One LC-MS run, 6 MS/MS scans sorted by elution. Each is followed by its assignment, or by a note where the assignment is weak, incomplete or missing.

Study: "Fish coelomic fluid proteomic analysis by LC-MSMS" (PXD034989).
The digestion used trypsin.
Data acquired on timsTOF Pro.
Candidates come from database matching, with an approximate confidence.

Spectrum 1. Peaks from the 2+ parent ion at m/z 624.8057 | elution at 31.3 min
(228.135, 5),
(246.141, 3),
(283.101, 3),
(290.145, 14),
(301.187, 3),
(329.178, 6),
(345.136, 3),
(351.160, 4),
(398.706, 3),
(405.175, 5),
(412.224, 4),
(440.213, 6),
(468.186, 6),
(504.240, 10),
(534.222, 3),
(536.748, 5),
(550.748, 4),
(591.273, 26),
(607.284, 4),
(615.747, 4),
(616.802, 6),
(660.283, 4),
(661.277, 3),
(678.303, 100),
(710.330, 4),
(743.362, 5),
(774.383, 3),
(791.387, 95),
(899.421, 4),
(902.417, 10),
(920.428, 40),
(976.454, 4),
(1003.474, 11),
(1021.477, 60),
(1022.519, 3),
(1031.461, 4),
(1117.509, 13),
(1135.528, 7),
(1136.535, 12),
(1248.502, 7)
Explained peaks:
  290.145 y2
  405.175 y3
  504.240 y4
  591.273 y5
  678.303 y6
  791.387 y7
  920.428 y8
  1021.477 y9
  1135.528 y10
  228.135 b2
  329.178 b3
  661.277 y6-NH3
  902.417 y8-H2O
  1003.474 y9-H2O
  1117.509 y10-H2O
  440.213 b4-H2O
  301.187 a3
Best hit: LNTELSSVDDR (very high, 99%)

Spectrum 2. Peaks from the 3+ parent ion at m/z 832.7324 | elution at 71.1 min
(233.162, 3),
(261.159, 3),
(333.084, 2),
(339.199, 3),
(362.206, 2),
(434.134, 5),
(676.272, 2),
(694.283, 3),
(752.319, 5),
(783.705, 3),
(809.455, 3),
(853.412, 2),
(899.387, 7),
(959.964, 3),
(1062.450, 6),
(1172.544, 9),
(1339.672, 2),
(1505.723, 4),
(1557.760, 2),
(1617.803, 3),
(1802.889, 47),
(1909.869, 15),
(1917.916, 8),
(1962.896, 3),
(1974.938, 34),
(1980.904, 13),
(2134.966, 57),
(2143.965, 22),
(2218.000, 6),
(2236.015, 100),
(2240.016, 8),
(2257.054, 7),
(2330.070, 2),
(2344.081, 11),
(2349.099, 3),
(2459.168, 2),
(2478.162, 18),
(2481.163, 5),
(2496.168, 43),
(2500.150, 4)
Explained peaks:
  809.455 y7
  1505.723 y13
  1802.889 y16
  1917.916 y17
  1974.938 y18
  2134.966 y19
  2236.015 y20
  2349.099 y21
  783.705 y21+++
  261.159 b2
  362.206 b3
  694.283 b6
  2218.000 y20-H2O
  676.272 b6-H2O
  233.162 a2
  2496.168 parent
  333.084 internal C[Carbamidomethyl]GD
  434.134 internal TC[Carbamidomethyl]GD
Best hit: FLTC[Carbamidomethyl]GDPSLQC[Carbamidomethyl]DHGVIMVYGVK (high, 90%)

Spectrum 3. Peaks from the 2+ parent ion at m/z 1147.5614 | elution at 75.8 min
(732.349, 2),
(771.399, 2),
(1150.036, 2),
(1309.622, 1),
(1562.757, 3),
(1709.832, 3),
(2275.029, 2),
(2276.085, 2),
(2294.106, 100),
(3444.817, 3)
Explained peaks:
  1309.622 y12
  1562.757 y15
  1709.832 y16
  732.349 b6
  2294.106 parent
Best hit: DIQLDFPGVPSHVDAAVEC[Carbamidomethyl]PK (low, 60%)

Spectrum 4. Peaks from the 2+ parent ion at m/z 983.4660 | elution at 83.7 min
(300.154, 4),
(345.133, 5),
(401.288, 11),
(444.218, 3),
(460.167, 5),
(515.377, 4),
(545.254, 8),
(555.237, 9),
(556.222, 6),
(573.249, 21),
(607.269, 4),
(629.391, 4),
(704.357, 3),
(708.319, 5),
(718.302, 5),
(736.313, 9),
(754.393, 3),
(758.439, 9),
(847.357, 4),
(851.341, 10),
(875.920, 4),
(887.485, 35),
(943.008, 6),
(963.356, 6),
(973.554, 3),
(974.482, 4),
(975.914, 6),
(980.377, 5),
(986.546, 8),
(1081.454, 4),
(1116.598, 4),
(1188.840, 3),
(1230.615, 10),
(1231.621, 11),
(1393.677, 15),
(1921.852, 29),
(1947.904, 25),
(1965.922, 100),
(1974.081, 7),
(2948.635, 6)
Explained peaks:
  401.288 y3
  629.391 y5
  758.439 y6
  887.485 y7
  986.546 y8
  1230.615 y10
  1393.677 y11
  875.920 y14++
  460.167 b4
  573.249 b5
  736.313 b6
  851.341 b7
  980.377 b8
  555.237 b5-H2O
  556.222 b5-NH3
  718.302 b6-H2O
  963.356 b8-NH3
  545.254 a5
  708.319 a6
  1965.922 parent
  1231.621 y10 M+1
Best hit: TNEDLYDEVEEDIIIR (very high, 99%)

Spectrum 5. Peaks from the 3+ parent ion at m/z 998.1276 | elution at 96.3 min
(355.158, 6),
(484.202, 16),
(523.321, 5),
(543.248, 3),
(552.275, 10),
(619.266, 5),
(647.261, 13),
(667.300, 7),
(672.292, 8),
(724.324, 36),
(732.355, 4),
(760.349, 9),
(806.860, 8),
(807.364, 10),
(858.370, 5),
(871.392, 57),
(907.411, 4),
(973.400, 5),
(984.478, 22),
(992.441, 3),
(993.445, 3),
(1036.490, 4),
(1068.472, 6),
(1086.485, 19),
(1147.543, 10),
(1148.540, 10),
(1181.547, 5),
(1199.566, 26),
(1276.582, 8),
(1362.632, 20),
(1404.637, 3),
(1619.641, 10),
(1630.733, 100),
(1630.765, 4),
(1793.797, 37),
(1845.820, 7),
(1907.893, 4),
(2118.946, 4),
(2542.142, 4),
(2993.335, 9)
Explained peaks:
  552.275 y4
  667.300 y5
  724.324 y6
  871.392 y7
  984.478 y8
  1147.543 y9
  1276.582 y10
  1404.637 y11
  1630.733 y13
  1793.797 y14
  543.248 b6
  672.292 b7
  858.370 b8
  973.400 b9
  1086.485 b10
  1199.566 b11
  1362.632 b12
  1845.820 b16
  806.860 y13-H2O++
  807.364 y13-NH3++
  1068.472 b10-H2O
  1181.547 b11-H2O
  992.441 parent-NH3+++
  355.158 internal PEQ
  484.202 internal PEQE
  647.261 internal PEQEY
  760.349 internal PEQEYI
  1148.540 y9 M+1
Best hit: GQASAQEWDILYPEQEYIFGDFTER (very high, 99%)

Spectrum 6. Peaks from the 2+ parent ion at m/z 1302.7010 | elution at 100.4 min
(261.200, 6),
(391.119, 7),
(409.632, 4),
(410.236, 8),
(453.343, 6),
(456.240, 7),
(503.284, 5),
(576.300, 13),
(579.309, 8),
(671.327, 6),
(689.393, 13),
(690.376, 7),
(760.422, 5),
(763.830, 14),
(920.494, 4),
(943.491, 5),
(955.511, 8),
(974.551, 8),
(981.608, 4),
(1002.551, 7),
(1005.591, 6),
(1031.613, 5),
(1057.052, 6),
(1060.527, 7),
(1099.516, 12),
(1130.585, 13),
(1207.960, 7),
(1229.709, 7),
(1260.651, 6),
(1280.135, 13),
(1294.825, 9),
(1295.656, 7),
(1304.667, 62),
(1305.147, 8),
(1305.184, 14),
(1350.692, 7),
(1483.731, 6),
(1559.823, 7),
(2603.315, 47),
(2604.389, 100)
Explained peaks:
  503.284 y4
  760.422 y7
  1002.551 y9
  1559.823 y14
  453.343 b4
  974.551 b8
Best hit: LIILTQEYAVTLEDLEASVENLK (high, 90%)